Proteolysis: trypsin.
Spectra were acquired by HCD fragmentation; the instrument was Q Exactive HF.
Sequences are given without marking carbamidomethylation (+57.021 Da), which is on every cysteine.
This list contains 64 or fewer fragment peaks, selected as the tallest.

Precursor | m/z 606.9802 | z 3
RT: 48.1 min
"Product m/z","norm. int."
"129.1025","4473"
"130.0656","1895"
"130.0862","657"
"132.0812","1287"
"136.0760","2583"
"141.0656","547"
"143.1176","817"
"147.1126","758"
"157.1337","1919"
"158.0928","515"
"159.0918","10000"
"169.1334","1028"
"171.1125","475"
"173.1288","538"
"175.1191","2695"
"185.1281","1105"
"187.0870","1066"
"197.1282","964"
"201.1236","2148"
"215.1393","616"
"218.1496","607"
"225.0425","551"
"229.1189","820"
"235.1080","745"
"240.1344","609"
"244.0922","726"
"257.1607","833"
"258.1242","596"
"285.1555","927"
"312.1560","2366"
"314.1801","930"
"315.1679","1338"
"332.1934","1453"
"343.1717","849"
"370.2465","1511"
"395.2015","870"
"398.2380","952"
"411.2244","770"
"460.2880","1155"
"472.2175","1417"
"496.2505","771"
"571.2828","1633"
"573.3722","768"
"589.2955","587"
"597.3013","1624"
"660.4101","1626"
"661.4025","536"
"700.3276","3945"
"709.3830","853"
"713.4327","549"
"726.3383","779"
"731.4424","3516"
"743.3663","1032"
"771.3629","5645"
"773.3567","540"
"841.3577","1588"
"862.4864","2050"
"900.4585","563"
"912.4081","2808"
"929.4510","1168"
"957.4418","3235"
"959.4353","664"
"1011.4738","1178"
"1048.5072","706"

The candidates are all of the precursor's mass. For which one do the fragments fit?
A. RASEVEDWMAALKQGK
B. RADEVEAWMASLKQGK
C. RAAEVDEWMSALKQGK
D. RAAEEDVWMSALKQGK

Candidate B. Matched b and y ions stand at 5 for A, 13 for B, 9 for C and 8 for D.

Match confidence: secure, 99%
Interpreted peaks: immonium W 159.0918, b7+ 771.3629, y1-H2O+ 129.1025, b6+ 700.3276, y7+ 731.4424, b8+ 957.4418, SL internal 201.1236, y8+ 862.4864, b5+ 571.2828, y6+ 660.4101, LKQ internal 370.2465, y3+ 332.1934, b4+ 472.2175, y3-NH3+ 315.1679, a8+ 929.4510, y4+ 460.2880, a7+ 743.3663, y3-H2O+ 314.1801, b3+ 343.1717, KQ internal 257.1607, EV internal 229.1189, y5+ 573.3722, y1+ 147.1126, y1-NH3+ 130.0862, AW internal 258.1242, y7-H2O+ 713.4327, SL-CO internal 173.1288